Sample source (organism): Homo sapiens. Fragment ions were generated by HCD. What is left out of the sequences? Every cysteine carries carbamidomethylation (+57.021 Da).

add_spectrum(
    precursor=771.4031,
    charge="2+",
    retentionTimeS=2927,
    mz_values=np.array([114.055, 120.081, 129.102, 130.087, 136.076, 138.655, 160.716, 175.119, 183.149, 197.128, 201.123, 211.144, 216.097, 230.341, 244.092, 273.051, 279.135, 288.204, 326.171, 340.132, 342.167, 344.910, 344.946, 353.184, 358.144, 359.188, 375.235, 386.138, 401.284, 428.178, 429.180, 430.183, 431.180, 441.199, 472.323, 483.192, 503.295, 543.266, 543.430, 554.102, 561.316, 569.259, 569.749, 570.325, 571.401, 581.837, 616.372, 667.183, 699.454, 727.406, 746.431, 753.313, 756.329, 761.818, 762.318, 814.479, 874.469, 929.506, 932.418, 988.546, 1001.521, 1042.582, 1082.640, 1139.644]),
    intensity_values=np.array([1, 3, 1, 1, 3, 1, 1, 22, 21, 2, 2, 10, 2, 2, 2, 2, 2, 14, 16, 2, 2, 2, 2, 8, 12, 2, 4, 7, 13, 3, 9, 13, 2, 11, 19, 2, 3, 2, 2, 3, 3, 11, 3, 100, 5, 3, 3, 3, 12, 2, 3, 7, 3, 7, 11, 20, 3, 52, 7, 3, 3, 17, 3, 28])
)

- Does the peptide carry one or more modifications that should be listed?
  No modification to report.

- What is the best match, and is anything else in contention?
  1. CELPLDDQVALLR (very high)

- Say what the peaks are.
  y1 at 175.12, y2 at 288.20, y3 at 401.28, y4 at 472.32, y6 at 699.45, y7 at 814.48, y8 at 929.51, y9 at 1042.58, y10 at 1139.64, y10^2+ at 570.33, y10-H2O^2+ at 561.32, internal LP-CO at 183.15, internal LP at 211.14, internal DQ-CO at 216.10, internal DQ at 244.09, internal PLD at 326.17, internal PLDD at 441.20, internal PLDDQ at 569.26

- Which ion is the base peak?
  The ion at m/z 570.325 is y10^2+, corresponding to the last 10 residues (PLDDQVALLR), charge 2+.